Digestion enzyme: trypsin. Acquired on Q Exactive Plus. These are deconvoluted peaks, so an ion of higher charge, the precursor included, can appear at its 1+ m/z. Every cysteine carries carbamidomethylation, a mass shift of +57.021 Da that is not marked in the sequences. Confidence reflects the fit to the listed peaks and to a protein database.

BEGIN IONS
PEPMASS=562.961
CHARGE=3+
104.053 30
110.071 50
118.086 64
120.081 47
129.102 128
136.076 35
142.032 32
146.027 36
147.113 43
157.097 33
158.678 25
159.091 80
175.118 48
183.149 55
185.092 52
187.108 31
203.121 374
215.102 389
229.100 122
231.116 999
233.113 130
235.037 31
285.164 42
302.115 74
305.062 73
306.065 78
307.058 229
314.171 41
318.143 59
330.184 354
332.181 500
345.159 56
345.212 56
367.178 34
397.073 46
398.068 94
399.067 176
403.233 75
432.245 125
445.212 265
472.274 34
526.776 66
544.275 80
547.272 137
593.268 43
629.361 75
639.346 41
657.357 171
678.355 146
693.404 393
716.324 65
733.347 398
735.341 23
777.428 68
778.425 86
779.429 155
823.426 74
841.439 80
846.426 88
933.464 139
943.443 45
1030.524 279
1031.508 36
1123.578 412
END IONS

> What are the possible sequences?
GQKETLPSIWDSPTK
Probability: 99%

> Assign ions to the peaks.
1123.578 b10-NH3 | 733.347 y6 | 1030.524 y9 | 657.357 b6 | 678.355 y12-H2O(2+) | 933.464 y8 | 547.272 y5 | 129.102 y1-H2O | 432.245 y4 | 846.426 y7 | 159.091 imm W | 544.275 b5 | 841.439 b8 | 629.361 a6 | 823.426 b8-H2O | 716.324 y6-NH3 | 345.212 y3 | 147.113 y1 | 639.346 b6-H2O | 367.178 y6(2+) | 472.274 KETL internal